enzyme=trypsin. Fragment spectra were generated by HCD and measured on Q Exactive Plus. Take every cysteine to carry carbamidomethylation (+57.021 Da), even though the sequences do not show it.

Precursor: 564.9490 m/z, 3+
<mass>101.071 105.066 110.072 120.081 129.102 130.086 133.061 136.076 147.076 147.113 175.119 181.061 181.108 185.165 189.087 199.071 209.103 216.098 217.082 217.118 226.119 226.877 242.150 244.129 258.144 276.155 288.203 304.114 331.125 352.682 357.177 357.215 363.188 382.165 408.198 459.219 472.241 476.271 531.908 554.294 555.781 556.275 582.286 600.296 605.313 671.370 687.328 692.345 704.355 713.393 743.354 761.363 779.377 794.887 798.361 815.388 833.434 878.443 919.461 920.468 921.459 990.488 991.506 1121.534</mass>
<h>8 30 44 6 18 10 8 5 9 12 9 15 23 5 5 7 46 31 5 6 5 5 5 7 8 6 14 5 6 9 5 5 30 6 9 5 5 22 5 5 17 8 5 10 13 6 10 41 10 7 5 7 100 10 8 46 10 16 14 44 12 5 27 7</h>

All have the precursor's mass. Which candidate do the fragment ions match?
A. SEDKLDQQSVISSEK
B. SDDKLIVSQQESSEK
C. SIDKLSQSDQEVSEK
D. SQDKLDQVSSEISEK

D, which is SQDKLDQVSSEISEK. Matched b and y ion counts: 4 for A, 3 for B, 3 for C and 15 for D.

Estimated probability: 0.99
Labelled peaks:
  147.113 y1+
  276.155 y2+
  363.188 y3+
  476.271 y4+
  605.313 y5+
  692.345 y6+
  779.377 y7+
  878.443 y8+
  1121.534 y10+
  216.098 b2+
  331.125 b3+
  459.219 b4+
  687.328 b6+
  815.388 b7+
  408.198 b7++
  129.102 y1-H2O+
  130.086 y1-NH3+
  258.144 y2-H2O+
  761.363 y7-H2O+
  794.887 y14-NH3++
  199.071 b2-NH3+
  554.294 b5-H2O+
  798.361 b7-NH3+
  189.087 internal-SE-CO
  217.082 internal-SE
  244.129 internal-DK
  304.114 internal-SSE
  357.177 internal-LDQ
  357.215 internal-DKL
  472.241 internal-DKLD
  101.071 immonium Q